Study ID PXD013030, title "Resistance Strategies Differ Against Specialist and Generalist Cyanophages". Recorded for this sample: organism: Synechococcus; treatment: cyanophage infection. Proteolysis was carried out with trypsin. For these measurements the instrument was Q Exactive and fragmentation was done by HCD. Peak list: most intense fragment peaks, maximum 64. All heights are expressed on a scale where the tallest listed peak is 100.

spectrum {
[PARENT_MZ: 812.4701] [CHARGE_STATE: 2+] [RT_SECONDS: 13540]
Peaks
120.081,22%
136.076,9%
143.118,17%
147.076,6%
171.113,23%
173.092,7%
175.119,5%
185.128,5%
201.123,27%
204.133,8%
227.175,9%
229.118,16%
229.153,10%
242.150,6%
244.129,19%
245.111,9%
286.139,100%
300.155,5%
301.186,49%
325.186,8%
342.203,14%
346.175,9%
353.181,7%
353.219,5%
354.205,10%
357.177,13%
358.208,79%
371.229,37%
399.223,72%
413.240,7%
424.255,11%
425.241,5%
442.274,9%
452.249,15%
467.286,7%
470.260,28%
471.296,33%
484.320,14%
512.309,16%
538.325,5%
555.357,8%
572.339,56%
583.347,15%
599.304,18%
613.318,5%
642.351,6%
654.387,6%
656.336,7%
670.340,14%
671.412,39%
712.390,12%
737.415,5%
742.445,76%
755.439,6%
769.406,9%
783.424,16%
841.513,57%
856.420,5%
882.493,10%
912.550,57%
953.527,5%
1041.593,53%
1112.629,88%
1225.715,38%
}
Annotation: none
Likeliest peptide: no reliable match